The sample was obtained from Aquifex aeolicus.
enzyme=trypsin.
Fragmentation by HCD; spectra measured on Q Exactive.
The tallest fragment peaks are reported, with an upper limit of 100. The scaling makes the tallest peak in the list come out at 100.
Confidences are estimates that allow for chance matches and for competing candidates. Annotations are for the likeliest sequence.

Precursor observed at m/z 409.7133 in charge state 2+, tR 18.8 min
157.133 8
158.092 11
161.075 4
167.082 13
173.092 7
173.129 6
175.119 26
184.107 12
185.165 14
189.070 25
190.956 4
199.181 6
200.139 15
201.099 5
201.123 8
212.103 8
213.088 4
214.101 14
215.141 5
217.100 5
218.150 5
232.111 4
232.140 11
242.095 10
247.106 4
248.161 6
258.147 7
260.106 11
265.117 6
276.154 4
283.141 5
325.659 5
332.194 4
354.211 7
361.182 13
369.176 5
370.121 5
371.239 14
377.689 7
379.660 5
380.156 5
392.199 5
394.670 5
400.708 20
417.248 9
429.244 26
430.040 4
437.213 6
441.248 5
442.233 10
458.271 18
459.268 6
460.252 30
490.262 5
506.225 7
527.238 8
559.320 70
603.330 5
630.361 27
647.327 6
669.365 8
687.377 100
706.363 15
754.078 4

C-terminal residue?
Residue: arginine (R).

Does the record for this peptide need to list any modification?
The answer is no.

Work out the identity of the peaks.
175.119 [y1+]; 371.239 [y3+]; 458.271 [y4+]; 559.320 [y5+]; 630.361 [y6+]; 687.377 [y7+]; 189.070 [b2+]; 260.106 [b3+]; 158.092 [y1-NH3+]; 354.211 [y3-NH3+]; 441.248 [y4-NH3+]; 669.365 [y7-H2O+]; 242.095 [b3-H2O+]; 161.075 [a2+]; 232.111 [a3+]; 400.708 [prec-H2O++]; 173.092 [int. AT]

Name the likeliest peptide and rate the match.
MGATSPVR
Conf.: 0.99

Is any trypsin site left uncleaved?
No missed cleavages.

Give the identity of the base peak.
The peak at m/z 687.377 is the ion y7+, which here means the last 7 residues (GATSPVR), charge 1+.

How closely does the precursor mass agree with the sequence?
Using the theoretical m/z of 409.7131, one obtains an error of +0.5 ppm.